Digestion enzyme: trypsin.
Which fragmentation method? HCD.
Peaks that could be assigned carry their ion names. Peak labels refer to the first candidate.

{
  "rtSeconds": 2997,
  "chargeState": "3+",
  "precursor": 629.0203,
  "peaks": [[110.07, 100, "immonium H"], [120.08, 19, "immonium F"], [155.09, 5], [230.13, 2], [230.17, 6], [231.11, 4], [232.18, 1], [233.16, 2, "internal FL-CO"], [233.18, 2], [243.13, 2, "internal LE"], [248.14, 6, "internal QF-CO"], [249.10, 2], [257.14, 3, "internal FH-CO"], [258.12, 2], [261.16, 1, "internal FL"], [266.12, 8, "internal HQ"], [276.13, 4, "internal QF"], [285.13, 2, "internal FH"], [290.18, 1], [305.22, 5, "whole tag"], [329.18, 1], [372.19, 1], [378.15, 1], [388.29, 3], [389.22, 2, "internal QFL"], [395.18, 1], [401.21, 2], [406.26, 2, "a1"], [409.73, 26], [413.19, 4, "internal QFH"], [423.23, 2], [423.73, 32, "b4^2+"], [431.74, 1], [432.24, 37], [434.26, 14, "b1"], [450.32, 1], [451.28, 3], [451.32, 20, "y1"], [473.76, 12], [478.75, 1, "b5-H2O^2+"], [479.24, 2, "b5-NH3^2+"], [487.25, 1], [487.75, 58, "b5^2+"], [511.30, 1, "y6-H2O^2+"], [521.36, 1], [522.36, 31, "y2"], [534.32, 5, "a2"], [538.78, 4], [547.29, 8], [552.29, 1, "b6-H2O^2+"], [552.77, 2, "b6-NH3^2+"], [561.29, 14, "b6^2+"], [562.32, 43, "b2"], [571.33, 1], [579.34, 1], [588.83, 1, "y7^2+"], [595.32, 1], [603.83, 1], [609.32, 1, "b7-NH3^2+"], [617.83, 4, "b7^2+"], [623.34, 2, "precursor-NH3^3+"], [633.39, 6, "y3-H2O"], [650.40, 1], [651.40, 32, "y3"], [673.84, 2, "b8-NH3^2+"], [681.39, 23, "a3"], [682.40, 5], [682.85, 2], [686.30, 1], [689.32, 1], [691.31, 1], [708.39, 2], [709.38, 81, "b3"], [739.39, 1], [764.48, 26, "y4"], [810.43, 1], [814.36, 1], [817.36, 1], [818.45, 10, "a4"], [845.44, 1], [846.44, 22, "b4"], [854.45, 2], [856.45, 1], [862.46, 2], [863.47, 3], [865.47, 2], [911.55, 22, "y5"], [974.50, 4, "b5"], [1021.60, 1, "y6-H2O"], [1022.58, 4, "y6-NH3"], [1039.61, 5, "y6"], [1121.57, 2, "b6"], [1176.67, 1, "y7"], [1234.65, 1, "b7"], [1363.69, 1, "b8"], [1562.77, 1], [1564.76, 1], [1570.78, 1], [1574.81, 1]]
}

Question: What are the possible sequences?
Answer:
1. (tmtpro)-EQFHQFLEAK(tmtpro) (0.99)